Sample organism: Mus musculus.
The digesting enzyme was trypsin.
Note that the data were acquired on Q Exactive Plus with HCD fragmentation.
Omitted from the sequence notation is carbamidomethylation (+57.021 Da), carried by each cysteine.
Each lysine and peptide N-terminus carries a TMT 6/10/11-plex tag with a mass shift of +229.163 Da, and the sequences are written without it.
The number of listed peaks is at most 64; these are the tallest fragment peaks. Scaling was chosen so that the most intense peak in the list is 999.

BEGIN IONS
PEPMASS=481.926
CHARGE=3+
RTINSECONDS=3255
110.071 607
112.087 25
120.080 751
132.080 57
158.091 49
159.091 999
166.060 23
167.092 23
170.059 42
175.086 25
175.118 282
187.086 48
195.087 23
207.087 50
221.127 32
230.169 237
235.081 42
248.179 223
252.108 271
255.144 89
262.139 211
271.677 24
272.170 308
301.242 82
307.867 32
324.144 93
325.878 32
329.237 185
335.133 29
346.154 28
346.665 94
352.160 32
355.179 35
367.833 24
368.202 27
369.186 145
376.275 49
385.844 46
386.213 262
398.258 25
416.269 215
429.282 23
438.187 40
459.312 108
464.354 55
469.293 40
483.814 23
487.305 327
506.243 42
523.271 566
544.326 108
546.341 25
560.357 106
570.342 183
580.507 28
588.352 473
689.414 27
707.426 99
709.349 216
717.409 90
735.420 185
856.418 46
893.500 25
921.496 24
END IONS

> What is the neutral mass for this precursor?
Mass (neutral) 1442.756 Da, computed as (m/z − 1.00728) × 3.

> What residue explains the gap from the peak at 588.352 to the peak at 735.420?
The observed gap, 147.068, agrees with the residue mass of phenylalanine (F), 147.068.

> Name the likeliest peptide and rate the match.
VSATFWHNPR
Reliability: very strong, 99%

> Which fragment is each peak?
110.071 -> immonium H, 112.087 -> immonium R-NH3, 120.080 -> immonium F, 158.091 -> y1-NH3, 159.091 -> immonium W, 175.118 -> y1, 230.169 -> cleaved tag, 252.108 -> int. HN, 255.144 -> y2-NH3, 262.139 -> y4++, 272.170 -> y2, 301.242 -> a1, 324.144 -> int. WH, 329.237 -> b1, 346.665 -> y5-NH3++, 355.179 -> y5++, 368.202 -> y3-H2O, 369.186 -> y3-NH3, 386.213 -> y3, 398.258 -> b2-H2O, 416.269 -> b2, 438.187 -> int. WHN, 459.312 -> a3, 469.293 -> b3-H2O, 487.305 -> b3, 506.243 -> y4-NH3, 523.271 -> y4, 560.357 -> a4, 570.342 -> b4-H2O, 588.352 -> b4, 707.426 -> a5, 709.349 -> y5, 717.409 -> b5-H2O, 735.420 -> b5, 856.418 -> y6, 893.500 -> a6, 921.496 -> b6

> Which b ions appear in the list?
b1, b2, b3, b4, b5 and b6.